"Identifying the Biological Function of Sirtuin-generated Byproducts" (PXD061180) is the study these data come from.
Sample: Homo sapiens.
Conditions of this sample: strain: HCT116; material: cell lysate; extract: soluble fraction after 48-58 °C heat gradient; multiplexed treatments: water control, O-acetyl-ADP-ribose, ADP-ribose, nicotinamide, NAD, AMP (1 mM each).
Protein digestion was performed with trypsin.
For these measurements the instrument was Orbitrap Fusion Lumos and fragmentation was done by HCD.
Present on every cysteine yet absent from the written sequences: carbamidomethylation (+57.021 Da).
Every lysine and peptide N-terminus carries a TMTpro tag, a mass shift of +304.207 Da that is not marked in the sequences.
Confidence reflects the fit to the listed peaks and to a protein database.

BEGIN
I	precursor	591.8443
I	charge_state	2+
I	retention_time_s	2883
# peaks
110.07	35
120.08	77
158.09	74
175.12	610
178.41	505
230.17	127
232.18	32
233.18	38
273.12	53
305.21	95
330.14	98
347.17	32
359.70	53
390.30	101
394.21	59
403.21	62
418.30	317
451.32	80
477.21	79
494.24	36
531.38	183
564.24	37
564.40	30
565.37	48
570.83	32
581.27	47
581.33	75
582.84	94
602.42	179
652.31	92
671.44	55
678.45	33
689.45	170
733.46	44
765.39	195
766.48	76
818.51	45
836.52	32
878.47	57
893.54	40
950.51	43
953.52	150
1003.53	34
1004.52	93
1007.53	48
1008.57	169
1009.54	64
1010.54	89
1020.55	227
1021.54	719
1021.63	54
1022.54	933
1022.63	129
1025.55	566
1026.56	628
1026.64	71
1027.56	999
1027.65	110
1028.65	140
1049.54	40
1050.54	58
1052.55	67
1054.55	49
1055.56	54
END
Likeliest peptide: LLASFGDR
Est. probability: 99%
Other contenders: none in contention
Mass error: +1.0 ppm
Bond coverage: 7 of 7
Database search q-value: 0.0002
Protein: JmjC domain-containing protein 8 (JMJD8, Q96S16)
Location: 86-93
Taxon: Homo sapiens
Order taken from the database: none
Matched peaks: 175.12 is y1, 418.30 is b1, 765.39 is y7, 531.38 is b2, 602.42 is b3, 689.45 is b4, 1008.57 is b7, 390.30 is a1, 330.14 is y3-NH3, 305.21 is tag ion, 582.84 is p-H2O++, 652.31 is y6, 477.21 is y4-NH3, 120.08 is imm F, 158.09 is y1-NH3, 671.44 is b4-H2O, 273.12 is y2-NH3, 581.27 is y5, 818.51 is b5-H2O, 893.54 is b6, 564.24 is y5-NH3, 494.24 is y4, 836.52 is b5, 347.17 is y3